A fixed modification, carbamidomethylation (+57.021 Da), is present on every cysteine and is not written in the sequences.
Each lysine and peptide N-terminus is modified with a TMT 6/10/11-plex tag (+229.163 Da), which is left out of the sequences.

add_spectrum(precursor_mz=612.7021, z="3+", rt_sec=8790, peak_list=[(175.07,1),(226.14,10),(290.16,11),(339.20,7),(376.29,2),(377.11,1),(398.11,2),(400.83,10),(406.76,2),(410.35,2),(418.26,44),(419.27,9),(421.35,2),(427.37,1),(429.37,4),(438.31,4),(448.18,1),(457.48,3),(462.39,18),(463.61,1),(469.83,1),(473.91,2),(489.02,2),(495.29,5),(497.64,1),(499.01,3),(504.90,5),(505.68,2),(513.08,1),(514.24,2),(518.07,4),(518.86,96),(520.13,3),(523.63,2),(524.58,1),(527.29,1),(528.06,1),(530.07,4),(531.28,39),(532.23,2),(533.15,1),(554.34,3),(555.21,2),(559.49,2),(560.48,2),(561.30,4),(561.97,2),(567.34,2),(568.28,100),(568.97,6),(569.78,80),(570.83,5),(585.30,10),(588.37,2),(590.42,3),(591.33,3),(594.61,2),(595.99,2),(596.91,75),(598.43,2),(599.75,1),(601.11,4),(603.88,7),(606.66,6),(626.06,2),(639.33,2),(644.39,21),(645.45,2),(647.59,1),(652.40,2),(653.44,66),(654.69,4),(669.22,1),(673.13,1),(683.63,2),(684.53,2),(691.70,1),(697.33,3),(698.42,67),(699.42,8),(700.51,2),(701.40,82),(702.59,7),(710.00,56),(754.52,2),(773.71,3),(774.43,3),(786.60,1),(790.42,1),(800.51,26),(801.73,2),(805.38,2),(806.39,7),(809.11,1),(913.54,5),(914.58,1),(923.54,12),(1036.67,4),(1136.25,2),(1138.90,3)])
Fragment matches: 290.16 is y2, 400.83 is y7++, 418.26 is y3, 419.27 is y3 isotope, 429.37 is b2, 457.48 is y8++, 462.39 is b7++, 514.24 is y4-NH3, 518.86 is b8++, 531.28 is y4, 532.23 is y4 isotope, 568.28 is b9++ or b4-NH3, 569.78 is y10++, 585.30 is b4, 596.91 is b10++, 644.39 is y5, 645.45 is y5 isotope, 653.44 is b11++, 698.42 is b5, 699.42 is b5 isotope, 701.40 is y6, 702.59 is y6 isotope, 710.00 is b12++, 800.51 is y7, 913.54 is y8, 914.58 is y8 isotope, 923.54 is b7, 1036.67 is b8
Candidates, best first: {"AQVGLPQLVGLLQDR": "confident"}
PTMs: only the fixed ones
Chemical formula: C79[13C]4H143N22[15N]O23
Precursor error: +0.7 ppm
Explained intensity: 82%
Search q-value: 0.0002
Protein's organism: Paratrimastix pyriformis
Observed mass: 1835.084 Da
Order taken from the database: A1-Q2, V3-G4, P6-Q7, D14-R15

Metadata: Sample organism: Paratrimastix pyriformis. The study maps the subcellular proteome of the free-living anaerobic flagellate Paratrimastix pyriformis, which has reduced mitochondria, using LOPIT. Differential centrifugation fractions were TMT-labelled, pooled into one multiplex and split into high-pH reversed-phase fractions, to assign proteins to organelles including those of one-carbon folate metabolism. Experimental condition: material: cells; tmt channels: differential centrifugation subcellular fractions (LOPIT). Proteins were subjected to digestion with trypsin. MS2 spectra: CID, acquired on Orbitrap Fusion. Fragments were measured at unit resolution, so match them within 0.5 m/z.